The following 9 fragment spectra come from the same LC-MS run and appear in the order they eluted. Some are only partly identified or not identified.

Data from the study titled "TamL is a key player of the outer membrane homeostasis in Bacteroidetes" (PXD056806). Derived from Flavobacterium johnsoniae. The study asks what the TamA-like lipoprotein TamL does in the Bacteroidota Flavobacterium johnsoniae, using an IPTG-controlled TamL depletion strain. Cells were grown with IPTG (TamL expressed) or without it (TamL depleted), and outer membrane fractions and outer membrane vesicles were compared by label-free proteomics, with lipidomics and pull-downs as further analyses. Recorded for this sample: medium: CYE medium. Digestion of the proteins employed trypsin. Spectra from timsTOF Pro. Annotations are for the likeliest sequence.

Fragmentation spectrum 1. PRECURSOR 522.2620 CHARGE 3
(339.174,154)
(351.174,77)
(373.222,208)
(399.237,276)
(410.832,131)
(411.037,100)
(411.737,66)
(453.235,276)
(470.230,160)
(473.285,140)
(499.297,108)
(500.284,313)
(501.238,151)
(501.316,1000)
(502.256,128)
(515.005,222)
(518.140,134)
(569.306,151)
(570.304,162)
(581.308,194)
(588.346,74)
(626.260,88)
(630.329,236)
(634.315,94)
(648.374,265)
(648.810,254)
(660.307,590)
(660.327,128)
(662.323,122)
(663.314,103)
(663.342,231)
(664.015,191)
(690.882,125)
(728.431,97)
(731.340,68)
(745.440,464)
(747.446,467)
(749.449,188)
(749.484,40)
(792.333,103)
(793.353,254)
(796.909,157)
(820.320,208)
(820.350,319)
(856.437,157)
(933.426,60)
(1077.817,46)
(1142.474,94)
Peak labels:
y4 501.316
y5 +F 648.374
y6 +P 745.440
y6^2+ 373.222
y7^2+ +C[Carbamidomethyl] 453.235
y11^3+ 470.230
b3 +RLE 399.237
b4 +T 500.284
b5 +C[Carbamidomethyl] 660.307
b6 +C[Carbamidomethyl] 820.350
Ranked matches:
- RLETC[Carbamidomethyl]C[Carbamidomethyl]PFPTKR [99%]
Elemental formula: C66H109N21O19S2
Explained intensity: 41%
Backbone bonds with an ion: 7 of 11
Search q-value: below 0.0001
Order taken from the database: L2-E3, P9-R12

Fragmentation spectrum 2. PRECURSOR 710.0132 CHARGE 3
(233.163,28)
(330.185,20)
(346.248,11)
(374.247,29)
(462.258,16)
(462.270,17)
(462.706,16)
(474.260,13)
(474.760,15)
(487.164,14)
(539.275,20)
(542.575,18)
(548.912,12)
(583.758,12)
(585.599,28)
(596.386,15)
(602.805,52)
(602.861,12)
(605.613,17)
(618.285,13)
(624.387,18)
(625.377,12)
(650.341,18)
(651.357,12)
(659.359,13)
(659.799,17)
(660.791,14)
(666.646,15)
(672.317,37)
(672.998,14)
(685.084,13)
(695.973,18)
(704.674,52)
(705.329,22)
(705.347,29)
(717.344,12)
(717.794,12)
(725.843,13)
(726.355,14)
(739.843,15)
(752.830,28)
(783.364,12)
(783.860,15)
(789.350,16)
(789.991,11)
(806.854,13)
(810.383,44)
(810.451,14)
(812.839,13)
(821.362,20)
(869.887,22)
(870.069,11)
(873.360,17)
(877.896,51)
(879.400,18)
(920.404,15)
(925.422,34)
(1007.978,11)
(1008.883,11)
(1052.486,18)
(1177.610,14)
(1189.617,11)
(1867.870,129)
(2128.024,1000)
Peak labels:
y4 462.270
y6 +ST 650.341
y7 +C[Carbamidomethyl] 810.383
y8^2+ +N 462.706
y9 +Q 1052.486
y11^2+ +HE 659.799
y13^2+ +AD 752.830
y14^2+ +H 821.362
y15^2+ +L 877.896
y15^3+ 585.599
y16 +I 1867.870
y17^2+ +F 1007.978
y17^3+ 672.317
b3 +LFI 374.247
b5 +LH 624.387
b7 +AD 810.451
b8^2+ +H 474.260
b10^2+ +EQ 602.805
b12^2+ +NC[Carbamidomethyl] 739.843
b13^2+ +S 783.364
y14-NH3^2+ 812.839
y16-H2O^2+ 925.422
a2 233.163
a3 346.248
p 2128.024
b8^2+ isotope 474.760
b13^2+ isotope 783.860
Ranked matches:
- LFILHADHEQNC[Carbamidomethyl]STSTVR [99%]
Elemental formula: C90H142N28O30S
Explained intensity: 74%
Backbone bonds with an ion: 13 of 17
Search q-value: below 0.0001
Order taken from the database: A6-D7, S15-R18

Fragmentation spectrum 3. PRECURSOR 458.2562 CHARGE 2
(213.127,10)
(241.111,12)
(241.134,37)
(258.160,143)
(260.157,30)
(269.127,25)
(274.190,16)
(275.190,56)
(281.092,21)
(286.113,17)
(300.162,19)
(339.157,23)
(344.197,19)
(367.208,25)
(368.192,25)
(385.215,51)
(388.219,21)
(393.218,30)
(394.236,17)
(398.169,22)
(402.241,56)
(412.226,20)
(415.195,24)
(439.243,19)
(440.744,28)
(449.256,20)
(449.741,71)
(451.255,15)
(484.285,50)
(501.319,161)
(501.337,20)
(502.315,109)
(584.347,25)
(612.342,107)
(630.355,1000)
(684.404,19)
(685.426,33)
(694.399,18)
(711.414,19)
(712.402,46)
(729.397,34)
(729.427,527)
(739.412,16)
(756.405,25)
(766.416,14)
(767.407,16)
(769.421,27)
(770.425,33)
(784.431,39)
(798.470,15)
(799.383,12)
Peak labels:
y2 +VR 274.190
y3 +Q 402.241
y4 +V 501.319
y5 +E 630.355
y6 +V 729.427
b3 +WVE 415.195
y3-NH3 385.215
y4-NH3 484.285
y5-H2O 612.342
y6-H2O 711.414
y6-NH3 712.402
a2 258.160
p-H2O^2+ 449.256
p-NH3^2+ 449.741
Ranked matches:
- WVEVQVR [99%]
Elemental formula: C42H66N12O11
Explained intensity: 71%
Backbone bonds with an ion: 5 of 6
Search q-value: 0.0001
Order taken from the database: V6-R7

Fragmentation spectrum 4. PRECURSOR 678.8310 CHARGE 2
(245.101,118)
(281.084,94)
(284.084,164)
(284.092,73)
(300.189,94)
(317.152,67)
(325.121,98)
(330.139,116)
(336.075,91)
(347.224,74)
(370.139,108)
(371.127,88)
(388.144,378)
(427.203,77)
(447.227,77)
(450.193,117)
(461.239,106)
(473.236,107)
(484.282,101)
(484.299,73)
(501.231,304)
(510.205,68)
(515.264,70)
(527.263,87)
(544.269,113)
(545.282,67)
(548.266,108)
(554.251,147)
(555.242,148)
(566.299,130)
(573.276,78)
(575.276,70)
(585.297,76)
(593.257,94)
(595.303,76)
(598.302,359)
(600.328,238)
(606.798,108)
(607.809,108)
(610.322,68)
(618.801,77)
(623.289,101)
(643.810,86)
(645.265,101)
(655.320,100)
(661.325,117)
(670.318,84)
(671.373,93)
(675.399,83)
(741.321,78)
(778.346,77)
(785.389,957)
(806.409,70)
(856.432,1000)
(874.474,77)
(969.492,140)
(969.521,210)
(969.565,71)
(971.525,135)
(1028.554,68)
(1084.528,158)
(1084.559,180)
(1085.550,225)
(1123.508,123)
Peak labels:
y3 +LSK 347.224
y4 +H 484.282
y6 +WD 785.389
y7 +A 856.432
y8 +L 969.521
y9 +D 1084.528
y10^2+ +Q 606.798
b4 388.144
b5 +L 501.231
b10 1123.508
y10-NH3^2+ 598.302
b4-H2O 370.139
b4-NH3 371.127
b6-H2O 554.251
b6-NH3 555.242
b7-NH3 741.321
a5 473.236
p-NH3^2+ 670.318
internal AWDH 510.205
Ranked matches:
- SGQDLAWDHLSK [99%]
Elemental formula: C59H89N17O20
Explained intensity: 50%
Backbone bonds with an ion: 8 of 11
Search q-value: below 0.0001
Species: Flavobacterium johnsoniae
Order taken from the database: S1-G2, W7-D8, S11-K12

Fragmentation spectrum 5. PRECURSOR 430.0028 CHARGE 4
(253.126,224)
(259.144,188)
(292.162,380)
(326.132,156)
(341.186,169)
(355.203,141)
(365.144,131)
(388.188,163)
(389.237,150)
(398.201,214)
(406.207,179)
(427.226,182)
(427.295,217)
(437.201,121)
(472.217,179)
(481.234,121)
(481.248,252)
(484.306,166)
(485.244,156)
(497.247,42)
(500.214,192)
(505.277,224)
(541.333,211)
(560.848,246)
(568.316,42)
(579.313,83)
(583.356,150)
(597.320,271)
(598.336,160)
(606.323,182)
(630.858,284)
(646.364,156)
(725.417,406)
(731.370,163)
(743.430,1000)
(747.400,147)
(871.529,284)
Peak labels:
y3 +ELK 389.237
y7 743.430
y8 +K 871.529
b2 +YK 292.162
b3 +N 406.207
b4 +V 505.277
b6 +EL 747.400
y4-H2O 484.306
y5-H2O 541.333
y7-H2O 725.417
internal PSGLEL 597.320
Ranked matches:
- YKNVELVKPSGLELK [99%]
Elemental formula: C79H133N19O23
Explained intensity: 44%
Backbone bonds with an ion: 7 of 14
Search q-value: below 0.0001
Species: Flavobacterium johnsoniae
Order taken from the database: Y1-K2, E5-L6, P9-L12, E13-K15

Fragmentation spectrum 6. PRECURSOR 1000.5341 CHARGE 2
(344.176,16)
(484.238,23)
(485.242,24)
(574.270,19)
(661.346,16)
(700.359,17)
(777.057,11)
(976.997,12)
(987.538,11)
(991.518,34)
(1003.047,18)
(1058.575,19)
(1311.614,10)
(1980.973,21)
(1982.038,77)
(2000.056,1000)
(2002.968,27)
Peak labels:
y6 661.346
y9 +INV 987.538
y10 +A 1058.575
b6 700.359
p-H2O^2+ 991.518
p 2000.056
Ranked matches:
- EALKEEIEAINVQLSEGK [60%]
- another sequence or form [40%]

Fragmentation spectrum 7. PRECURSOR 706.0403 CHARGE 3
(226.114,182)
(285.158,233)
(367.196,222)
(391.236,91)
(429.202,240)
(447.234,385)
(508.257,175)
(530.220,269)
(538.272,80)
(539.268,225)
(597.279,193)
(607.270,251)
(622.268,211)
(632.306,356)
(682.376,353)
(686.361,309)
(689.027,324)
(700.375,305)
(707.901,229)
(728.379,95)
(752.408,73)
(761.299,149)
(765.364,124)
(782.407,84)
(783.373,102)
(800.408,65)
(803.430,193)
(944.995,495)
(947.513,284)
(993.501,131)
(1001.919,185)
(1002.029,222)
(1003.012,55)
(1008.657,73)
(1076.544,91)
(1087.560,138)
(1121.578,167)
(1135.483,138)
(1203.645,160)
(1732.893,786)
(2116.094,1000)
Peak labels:
y9^2+ 538.272
y10 +K 1203.645
y14 1732.893
y16^2+ +GV 944.995
y17^2+ +N 1002.029
b3 +LNG 285.158
b7 800.408
y17-NH3^2+ 993.501
b4-NH3 367.196
b6-NH3 597.279
b7-NH3 783.373
b10-NH3 1121.578
p-NH3^3+ 700.375
internal PTTE 429.202
Ranked matches:
- LNGVETWLKPTTEWQSVK [90%]
Elemental formula: C97H150N24O29
Explained intensity: 36%
Backbone bonds with an ion: 7 of 17
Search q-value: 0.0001
Order taken from the database: E5-W7, P10-K18

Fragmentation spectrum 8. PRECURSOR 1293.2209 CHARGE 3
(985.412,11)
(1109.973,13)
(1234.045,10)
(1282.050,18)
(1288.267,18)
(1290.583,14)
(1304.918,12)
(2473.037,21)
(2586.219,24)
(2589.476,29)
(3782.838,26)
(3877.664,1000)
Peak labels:
y23^2+ 1290.583
b21 2473.037
y23-NH3^2+ 1282.050
p 3877.664
Ranked matches:
- YFGAYQTHNESNGFYTSNYDLSGFNSQFFGMGAR [60%]
- another sequence or form [40%]

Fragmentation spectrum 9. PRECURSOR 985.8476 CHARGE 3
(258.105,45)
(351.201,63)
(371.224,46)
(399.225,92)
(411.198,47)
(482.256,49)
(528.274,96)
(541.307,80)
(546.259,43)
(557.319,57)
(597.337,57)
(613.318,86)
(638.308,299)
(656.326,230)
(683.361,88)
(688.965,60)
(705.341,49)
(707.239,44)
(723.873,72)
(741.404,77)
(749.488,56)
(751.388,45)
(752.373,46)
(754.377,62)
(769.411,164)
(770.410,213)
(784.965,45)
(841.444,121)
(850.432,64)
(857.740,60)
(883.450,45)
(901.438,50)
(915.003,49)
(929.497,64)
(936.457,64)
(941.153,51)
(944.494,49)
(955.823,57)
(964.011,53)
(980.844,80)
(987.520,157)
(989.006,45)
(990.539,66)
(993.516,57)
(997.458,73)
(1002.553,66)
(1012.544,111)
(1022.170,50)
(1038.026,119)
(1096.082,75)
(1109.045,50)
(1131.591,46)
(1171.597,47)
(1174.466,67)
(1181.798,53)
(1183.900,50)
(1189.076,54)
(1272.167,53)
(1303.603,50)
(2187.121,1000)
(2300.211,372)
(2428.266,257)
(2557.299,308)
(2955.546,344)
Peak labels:
y10^2+ 613.318
y16^2+ 964.011
y18 +PY 2187.121
y19 +L 2300.211
y20 +Q 2428.266
y21 +E 2557.299
b4 399.225
b5 +E 528.274
b6 +Q 656.326
b7 +L 769.411
y7-H2O 883.450
b6-H2O 638.308
b7-H2O 751.388
b7-NH3 752.373
p 2955.546
Ranked matches:
- GIDIEQLPYVINFDLPNIPETYVHR [90%]
Elemental formula: C137H207N33O40
Explained intensity: 51%
Backbone bonds with an ion: 6 of 24
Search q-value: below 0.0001
Species: Flavobacterium johnsoniae
Order taken from the database: G1-I4, P8-Y9, V10-L15, P16-R25